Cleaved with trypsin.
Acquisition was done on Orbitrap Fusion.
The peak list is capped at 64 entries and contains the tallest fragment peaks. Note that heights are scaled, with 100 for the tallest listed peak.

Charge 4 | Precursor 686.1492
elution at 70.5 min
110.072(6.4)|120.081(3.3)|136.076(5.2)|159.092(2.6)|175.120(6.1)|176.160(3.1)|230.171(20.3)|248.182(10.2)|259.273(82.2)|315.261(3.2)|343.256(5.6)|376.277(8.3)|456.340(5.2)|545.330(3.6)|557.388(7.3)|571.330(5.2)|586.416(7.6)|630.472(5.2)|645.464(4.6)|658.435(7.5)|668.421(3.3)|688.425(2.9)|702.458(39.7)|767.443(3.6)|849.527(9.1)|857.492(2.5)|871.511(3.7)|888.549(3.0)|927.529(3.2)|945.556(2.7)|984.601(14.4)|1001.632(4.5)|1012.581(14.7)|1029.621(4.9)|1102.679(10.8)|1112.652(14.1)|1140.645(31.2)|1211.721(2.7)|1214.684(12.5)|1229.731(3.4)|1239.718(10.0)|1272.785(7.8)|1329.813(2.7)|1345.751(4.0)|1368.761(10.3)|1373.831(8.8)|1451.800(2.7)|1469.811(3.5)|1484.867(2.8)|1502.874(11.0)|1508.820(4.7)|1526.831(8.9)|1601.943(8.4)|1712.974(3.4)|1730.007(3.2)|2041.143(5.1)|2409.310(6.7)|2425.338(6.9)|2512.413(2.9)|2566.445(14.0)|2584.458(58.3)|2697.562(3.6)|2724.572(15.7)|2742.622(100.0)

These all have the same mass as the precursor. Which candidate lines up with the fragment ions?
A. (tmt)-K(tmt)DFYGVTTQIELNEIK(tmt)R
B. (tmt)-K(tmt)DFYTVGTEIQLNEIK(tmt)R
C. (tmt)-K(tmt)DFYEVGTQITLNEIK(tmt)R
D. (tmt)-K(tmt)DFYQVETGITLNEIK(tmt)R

Pick D, (tmt)-K(tmt)DFYQVETGITLNEIK(tmt)R.

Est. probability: 99%
Explained peaks: imm. F at 120.081, imm. Y at 136.076, y1 at 175.120, intact tag at 230.171, y3 at 645.464, b2 at 702.458, b3 at 849.527, y5 at 888.549, b12²⁺ at 927.529, y6-NH3 at 984.601, y6 at 1001.632, b4 at 1012.581, y7 at 1102.679, a5 at 1112.652, b5 at 1140.645, a6 at 1211.721, b6 at 1239.718, y9 at 1272.785, b7 at 1368.761, y10 at 1373.831, b8-H2O at 1451.800, b8 at 1469.811, y11-H2O at 1484.867, y11 at 1502.874, b9-H2O at 1508.820, b9 at 1526.831, y12 at 1601.943, y13-NH3 at 1712.974, y13 at 1730.007